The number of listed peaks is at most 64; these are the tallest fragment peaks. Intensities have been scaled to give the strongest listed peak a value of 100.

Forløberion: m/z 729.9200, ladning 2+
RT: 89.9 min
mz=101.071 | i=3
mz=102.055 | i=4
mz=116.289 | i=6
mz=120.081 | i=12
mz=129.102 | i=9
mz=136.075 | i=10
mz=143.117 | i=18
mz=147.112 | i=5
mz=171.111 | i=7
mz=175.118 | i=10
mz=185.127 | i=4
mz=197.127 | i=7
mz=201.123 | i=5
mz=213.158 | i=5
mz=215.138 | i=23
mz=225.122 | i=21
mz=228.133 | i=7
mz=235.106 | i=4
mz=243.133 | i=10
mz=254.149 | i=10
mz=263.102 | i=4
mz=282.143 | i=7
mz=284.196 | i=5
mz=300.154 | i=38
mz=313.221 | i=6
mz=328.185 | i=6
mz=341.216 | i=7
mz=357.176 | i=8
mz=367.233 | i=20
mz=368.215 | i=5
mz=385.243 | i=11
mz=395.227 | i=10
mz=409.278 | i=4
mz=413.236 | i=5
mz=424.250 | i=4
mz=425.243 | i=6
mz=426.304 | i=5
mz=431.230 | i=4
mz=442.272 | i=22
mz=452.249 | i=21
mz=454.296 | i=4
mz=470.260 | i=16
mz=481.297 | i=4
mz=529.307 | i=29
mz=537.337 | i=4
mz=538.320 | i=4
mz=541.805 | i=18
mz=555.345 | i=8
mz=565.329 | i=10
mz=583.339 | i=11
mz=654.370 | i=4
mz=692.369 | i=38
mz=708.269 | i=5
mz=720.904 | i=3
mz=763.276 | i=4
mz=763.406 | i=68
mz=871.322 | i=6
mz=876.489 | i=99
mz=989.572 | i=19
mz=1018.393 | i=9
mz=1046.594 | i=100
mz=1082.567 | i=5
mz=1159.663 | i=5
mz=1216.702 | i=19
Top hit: ELGIGIIAYSPLGR
Confidence: 0.99
Chemical formula: C67H111N17O19
Calculated mass: 1457.8242 Da
Mass error: +0.8 ppm
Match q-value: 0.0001
Stretches of unproven order: E1-L2, P11-G13
Matched peaks:
  102.055 a1
  136.075 immonium Y
  143.117 internal LG-CO
  171.111 internal LG
  175.118 y1
  185.127 internal IA
  215.138 a2
  225.122 b2-H2O
  228.133 internal GIG
  235.106 internal AY
  243.133 b2
  282.143 b3-H2O
  284.196 internal LGI
  300.154 b3
  341.216 internal LGIG
  385.243 a4
  395.227 b4-H2O
  413.236 b4
  425.243 y4-NH3
  442.272 y4
  452.249 b5-H2O
  470.260 b5
  529.307 y5
  555.345 a6
  565.329 b6-H2O
  583.339 b6
  692.369 y6
  720.904 precursor-H2O(2+)
  763.406 y7
  876.489 y8
  989.572 y9
  1046.594 y10
  1216.702 y12

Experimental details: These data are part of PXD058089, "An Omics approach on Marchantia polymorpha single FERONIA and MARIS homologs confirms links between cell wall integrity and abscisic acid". The specimen is from Marchantia polymorpha. Experimental condition: run type: fraction series; material: thallus with rhizoids; pooled conditions: Tak-1, Tak-2, Mpfer-1, Mpmri-1; extract: strong cation exchange fractionation; fraction: SCX fraction 7. Proteolytic enzyme: trypsin. MS/MS on Q Exactive Plus, fragmentation by HCD.